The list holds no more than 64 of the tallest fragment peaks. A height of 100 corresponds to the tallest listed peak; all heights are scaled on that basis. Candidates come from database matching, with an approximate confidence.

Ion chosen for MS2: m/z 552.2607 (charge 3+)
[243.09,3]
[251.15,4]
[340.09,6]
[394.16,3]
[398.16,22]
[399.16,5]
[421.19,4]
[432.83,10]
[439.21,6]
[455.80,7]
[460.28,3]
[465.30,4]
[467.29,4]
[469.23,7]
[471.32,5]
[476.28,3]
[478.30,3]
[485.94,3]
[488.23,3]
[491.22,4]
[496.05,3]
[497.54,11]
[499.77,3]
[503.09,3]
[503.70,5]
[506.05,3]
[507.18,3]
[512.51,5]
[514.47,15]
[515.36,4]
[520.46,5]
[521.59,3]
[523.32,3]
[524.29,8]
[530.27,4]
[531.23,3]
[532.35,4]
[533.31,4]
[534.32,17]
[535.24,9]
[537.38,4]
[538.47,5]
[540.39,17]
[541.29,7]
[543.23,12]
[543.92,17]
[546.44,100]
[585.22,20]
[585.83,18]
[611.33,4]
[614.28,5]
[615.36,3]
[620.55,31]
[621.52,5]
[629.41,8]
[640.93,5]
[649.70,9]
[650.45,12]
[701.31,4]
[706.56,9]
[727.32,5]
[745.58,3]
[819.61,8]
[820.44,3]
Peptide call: QDLEAAYHITDIHE - 99%
Molecular formula: C72H107N19O26 | Calculated monoisotopic mass: 1653.7635 Da | Mass error: -1.9 ppm | Explained intensity: 44% | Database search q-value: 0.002 | Neutral mass: 1653.760 Da
Peak labels:
y3 +IHE	398.16
y5 +TD	614.28
y6 +I	727.32
y7^2 +H	432.83
y8^2 +Y	514.47
y10^2 +AA	585.22
y11^2 +E	649.70
y12^2 +L	706.56
b11^2	629.41
b11-H2O^2	620.55
prec-H2O^3	546.44
y3+i	399.16

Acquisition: Recorded for this sample: run type: standard; material: synthetic tryptic peptide pool. For these measurements the instrument was Orbitrap Fusion ETD and fragmentation was done by CID. Low-resolution MS/MS; allow 0.5 m/z on fragment masses. The sample consists of synthetic peptides.